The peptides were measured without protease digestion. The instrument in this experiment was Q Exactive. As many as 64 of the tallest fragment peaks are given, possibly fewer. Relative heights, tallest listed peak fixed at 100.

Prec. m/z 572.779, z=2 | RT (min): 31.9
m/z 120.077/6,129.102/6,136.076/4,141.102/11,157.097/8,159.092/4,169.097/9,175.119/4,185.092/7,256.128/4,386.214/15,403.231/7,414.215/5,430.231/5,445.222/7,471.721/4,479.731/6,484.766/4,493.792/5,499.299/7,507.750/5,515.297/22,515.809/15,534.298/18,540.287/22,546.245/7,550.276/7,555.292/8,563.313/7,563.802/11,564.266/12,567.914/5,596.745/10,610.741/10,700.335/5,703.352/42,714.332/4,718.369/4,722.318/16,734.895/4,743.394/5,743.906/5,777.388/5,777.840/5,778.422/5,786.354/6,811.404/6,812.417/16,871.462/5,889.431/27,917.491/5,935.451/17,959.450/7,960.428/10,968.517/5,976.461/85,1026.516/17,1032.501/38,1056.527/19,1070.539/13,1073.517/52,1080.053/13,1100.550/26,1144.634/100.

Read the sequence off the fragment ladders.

The uncharged mass of the precursor at m/z 572.779 (2+) is 1143.543 Da.

y series, read from the C-terminus, beginning at water plus a proton (19.018):
y ion 403.231: +384.213 = unidentified residues
y ion 540.287: +137.056 = H
y ion 703.352: +163.065 = Y
y ion 889.431: +186.079 = W
y ion 976.461: +87.030 = S
y ion 1073.517: +97.056 = P
End of the y ladder to MH+: 71.03 = A

The b ions, taken from the N-terminus, build up from a proton (1.007):
b2 169.097: +168.090 = a mass that would fit A + P
b3 256.128: +87.031 = S

These steps get as far as APSWYH{384.213}, leaving the gaps open.

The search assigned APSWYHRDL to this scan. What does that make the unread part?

RDL weighs 384.212, for the gap of 384.213.
The peptide's calculated mass is 1143.546 Da.

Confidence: 99%
Assignments: 403.231 [y3] | 540.287 [y4] | 703.352 [y5] | 889.431 [y6] | 445.222 [y6++] | 976.461 [y7] | 1073.517 [y8] | 169.097 [b2] | 256.128 [b3] | 479.731 [y7-H2O++] | 141.102 [a2] | 564.266 [p-NH3++] | 136.076 [imm Y] | 159.092 [imm W]